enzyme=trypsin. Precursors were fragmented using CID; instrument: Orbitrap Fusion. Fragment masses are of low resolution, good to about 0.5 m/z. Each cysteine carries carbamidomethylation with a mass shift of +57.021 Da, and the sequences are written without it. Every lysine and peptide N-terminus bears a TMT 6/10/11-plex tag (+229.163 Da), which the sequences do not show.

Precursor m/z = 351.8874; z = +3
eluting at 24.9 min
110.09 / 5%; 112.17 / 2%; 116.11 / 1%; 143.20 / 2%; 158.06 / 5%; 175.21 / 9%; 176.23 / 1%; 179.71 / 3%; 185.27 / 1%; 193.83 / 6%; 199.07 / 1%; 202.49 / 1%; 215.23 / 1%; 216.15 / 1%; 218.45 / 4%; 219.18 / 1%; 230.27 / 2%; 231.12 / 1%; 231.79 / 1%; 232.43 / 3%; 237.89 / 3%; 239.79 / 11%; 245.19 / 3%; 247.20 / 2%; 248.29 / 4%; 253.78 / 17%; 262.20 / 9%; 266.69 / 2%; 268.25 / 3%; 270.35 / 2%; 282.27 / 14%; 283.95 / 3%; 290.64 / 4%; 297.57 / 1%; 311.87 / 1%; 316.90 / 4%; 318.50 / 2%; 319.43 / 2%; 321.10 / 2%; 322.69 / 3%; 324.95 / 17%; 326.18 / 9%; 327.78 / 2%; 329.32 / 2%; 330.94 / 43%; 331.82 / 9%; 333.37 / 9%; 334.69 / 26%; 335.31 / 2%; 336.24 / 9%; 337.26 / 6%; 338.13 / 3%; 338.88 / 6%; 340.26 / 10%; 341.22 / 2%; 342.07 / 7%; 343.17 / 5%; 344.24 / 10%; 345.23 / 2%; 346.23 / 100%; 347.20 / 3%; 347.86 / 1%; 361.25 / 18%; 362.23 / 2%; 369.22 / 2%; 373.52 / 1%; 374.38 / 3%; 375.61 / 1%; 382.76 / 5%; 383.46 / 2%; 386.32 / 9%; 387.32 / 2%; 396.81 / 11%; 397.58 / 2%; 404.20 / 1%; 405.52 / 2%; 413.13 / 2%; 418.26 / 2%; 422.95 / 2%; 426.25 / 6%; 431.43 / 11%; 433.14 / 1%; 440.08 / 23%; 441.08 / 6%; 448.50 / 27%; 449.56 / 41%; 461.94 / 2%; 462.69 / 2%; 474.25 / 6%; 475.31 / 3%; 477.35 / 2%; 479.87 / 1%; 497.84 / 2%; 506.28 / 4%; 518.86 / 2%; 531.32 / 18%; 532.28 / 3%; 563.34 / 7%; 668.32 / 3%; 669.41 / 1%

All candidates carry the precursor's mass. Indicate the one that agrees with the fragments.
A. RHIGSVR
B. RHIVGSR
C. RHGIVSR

C, that is, RHGIVSR. The b and y ions that match come to 12 for A, 12 for B and 14 for C.

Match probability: 0.99
Peak identities:
mz,ion
346.23,parent-H2O+++
334.69,y6++
531.32,y5
361.25,y3
396.81,b5++
431.43,b6-H2O++
344.24,y3-NH3
262.20,y2
175.21,y1
386.32,b1
563.34,b3-NH3
474.25,y4
110.09,Imm-H
532.28,y5 iso1
245.19,y2-NH3
362.23,y3 iso1
387.32,b1 iso1